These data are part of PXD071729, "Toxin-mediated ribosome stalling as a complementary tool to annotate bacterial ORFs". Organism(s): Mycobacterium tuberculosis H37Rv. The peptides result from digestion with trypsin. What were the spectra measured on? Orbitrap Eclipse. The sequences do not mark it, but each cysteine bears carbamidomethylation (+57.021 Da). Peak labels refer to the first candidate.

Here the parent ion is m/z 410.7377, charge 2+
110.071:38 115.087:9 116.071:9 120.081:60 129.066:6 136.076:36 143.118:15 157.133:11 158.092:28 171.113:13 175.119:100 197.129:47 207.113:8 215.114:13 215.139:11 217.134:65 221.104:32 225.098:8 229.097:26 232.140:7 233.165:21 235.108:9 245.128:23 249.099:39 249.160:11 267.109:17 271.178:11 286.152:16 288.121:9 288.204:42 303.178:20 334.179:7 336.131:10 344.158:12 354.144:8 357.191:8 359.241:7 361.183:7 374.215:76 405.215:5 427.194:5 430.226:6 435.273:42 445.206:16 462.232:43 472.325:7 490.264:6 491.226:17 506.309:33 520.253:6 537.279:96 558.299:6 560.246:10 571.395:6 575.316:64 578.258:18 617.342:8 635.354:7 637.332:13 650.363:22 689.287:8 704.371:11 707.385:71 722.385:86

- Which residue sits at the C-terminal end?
  Arginine, symbol R.

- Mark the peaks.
  y1 +R: 175.119
y2 +G: 232.140
y3 +A: 303.178
y4 +A: 374.215
y5 +Y: 537.279
y6 +L: 650.363
y7 +G: 707.385
b2 +LG: 171.113
y1-NH3: 158.092
y2-NH3: 215.114
y3-NH3: 286.152
y4-NH3: 357.191
y5-NH3: 520.253
a2: 143.118
int. GLY: 334.179
int. GLYA: 405.215
immonium Y: 136.076

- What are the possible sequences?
  LGLYAAGR 99%